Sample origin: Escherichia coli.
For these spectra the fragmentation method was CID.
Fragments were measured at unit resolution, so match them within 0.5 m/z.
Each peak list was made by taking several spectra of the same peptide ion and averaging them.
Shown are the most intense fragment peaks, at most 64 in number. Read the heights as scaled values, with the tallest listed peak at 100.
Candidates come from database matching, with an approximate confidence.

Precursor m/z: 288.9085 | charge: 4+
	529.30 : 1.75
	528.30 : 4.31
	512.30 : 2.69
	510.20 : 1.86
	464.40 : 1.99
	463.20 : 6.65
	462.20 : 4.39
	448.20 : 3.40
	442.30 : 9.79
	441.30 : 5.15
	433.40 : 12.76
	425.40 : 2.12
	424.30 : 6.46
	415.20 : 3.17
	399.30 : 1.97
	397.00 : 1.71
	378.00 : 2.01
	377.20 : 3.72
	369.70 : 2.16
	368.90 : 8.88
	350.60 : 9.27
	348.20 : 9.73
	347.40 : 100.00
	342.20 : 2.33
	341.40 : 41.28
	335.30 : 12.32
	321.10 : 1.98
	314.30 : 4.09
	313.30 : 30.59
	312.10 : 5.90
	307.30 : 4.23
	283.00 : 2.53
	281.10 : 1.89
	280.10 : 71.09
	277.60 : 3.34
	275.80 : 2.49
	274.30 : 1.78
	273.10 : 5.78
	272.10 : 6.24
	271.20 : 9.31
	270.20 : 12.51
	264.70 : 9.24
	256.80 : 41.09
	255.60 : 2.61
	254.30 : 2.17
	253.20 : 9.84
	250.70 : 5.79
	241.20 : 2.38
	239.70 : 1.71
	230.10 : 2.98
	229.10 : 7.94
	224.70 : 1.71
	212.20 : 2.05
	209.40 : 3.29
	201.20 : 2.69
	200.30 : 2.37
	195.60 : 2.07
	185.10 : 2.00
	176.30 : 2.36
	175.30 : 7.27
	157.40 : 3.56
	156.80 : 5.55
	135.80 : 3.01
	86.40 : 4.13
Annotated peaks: y1 (175.30); b2-NH3 (253.20); y4++ (256.80); b4++ (264.70); b2 (270.20); y5++ (313.30); y8+++ (347.40); y6-H2O++ (368.90); y7-H2O++ (433.40); y3 (441.30); y7++ (442.30); y4 (512.30); b4 (528.30); b4 iso1 (529.30)
What it could be:
1. LREELAEHR: near certain
Mods: none; Formula: C48H81N17O16; Backbone bonds with an ion: 6 of 8; From protein: PFL-like enzyme TdcE (tdcE, P42632); Protein's organism: Escherichia coli; Order not fixed by the main ion series: E7-H8